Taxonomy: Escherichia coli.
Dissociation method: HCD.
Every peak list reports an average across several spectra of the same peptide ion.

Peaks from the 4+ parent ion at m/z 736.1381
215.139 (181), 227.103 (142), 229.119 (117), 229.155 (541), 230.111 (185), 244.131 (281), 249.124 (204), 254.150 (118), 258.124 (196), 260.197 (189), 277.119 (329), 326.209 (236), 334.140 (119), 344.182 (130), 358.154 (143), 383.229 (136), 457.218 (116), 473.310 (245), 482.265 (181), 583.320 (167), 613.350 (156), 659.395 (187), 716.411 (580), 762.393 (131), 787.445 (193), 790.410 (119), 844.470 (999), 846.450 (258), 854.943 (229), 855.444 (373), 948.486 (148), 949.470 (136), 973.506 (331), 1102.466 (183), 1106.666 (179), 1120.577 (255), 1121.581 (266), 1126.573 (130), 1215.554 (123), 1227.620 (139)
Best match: LDGPVTGN[Deamidated]GKIINELEGIFEGAGWNVIK (prob. 70%); alternatively LDGPVTGNGKIIN[Deamidated]ELEGIFEGAGWNVIK (prob. 20%)
Source protein: Pyruvate dehydrogenase E1 component (aceE, P0AFG8) | Protein positions: 265-292 | Organism: Escherichia coli
Identified fragments under the best match: [(229.12, "b2+"), (249.12, "int(FE-CO)"), (254.15, "int(GPV)"), (260.20, "y2+"), (277.12, "int(FE)"), (334.14, "int(FEG)"), (358.15, "int(GWN)"), (457.22, "int(GWNV)"), (473.31, "y4+"), (482.27, "b5+"), (583.32, "b6+"), (659.40, "y5+"), (716.41, "y6+"), (787.45, "y7+"), (844.47, "y8+"), (854.94, "b17++"), (855.44, "b17++ iso1"), (973.51, "y9+"), (1120.58, "y10+"), (1121.58, "y10+ iso1")]